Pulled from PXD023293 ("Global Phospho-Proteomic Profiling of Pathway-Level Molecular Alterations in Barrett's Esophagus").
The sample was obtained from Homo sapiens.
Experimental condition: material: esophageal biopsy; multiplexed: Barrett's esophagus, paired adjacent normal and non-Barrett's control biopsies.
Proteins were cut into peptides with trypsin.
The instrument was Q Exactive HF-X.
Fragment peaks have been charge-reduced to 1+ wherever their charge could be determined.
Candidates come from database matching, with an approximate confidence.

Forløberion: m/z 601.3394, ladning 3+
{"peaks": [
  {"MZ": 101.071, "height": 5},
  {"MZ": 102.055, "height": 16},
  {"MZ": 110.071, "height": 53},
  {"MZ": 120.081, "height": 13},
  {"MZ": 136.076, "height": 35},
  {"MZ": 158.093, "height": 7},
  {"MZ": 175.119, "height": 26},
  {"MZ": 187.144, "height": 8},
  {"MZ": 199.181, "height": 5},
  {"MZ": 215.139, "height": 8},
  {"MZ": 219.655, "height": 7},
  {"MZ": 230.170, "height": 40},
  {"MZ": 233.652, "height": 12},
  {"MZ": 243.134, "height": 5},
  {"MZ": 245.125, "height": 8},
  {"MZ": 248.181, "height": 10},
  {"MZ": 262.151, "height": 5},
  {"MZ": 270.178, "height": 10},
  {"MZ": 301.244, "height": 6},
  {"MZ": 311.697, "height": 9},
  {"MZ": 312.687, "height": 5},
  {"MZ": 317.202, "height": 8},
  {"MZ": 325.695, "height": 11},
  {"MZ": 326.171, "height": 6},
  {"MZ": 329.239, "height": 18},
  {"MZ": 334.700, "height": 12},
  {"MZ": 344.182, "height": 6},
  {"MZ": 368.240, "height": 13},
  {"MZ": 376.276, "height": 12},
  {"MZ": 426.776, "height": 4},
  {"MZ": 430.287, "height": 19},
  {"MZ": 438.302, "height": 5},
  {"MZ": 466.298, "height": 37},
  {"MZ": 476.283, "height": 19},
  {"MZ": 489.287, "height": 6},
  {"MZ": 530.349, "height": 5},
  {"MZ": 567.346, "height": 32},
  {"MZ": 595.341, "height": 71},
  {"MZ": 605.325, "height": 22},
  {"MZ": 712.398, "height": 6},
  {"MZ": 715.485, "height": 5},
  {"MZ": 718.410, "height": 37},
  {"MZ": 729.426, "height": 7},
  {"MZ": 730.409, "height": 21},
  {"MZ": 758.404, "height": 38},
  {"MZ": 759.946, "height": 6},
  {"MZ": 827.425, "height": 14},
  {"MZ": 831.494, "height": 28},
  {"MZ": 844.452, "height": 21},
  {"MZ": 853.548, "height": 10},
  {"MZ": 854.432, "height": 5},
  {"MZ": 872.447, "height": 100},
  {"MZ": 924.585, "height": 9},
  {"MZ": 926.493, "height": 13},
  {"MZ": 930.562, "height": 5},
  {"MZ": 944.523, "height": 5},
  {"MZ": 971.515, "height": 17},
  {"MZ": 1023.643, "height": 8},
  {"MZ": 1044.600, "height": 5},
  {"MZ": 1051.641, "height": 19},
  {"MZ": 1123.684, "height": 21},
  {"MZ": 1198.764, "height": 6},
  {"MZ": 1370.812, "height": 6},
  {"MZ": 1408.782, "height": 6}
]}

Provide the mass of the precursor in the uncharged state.
The expression (m/z − 1.00728) × 3 evaluates to 1800.996 Da.

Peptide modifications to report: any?
Yes, specifically a TMT 6/10/11-plex tag on the N-terminus.

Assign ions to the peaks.
m/z 102.055: immonium E
m/z 110.071: immonium H
m/z 136.076: immonium Y
m/z 158.093: y(1)-17
m/z 175.119: y(1)
m/z 187.144: TL-28 internal
m/z 215.139: TL internal
m/z 230.170: tag ion
m/z 233.652: b(2)^2
m/z 243.134: LE internal
m/z 245.125: y(2)-17
m/z 262.151: y(2)
m/z 301.244: a(1)
m/z 326.171: LET-18 internal
m/z 329.239: b(1)
m/z 344.182: LET internal
m/z 438.302: a(2)
m/z 466.298: b(2)
m/z 476.283: y(4)
m/z 567.346: a(3)
m/z 595.341: b(3)
m/z 605.325: y(5)
m/z 718.410: y(6)
m/z 730.409: a(4)
m/z 758.404: b(4)
m/z 831.494: y(7)
m/z 844.452: a(5)
m/z 854.432: b(5)-18
m/z 872.447: b(5)
m/z 930.562: y(8)
m/z 971.515: b(6)
m/z 1044.600: y(9)

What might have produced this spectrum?
1. [TMT6plex]-VHEYNVLLETLSR 99%

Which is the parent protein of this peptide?
Alpha-2-macroglobulin receptor-associated protein (LRPAP1, P30533), residues 183 to 195.

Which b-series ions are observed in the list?
b1, b2, b3, b4, b5 and b6.

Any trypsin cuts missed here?
It has none.

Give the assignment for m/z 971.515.
The peak at m/z 971.515 is b(6): the first 6 residues (VHEYNV), charge 1+.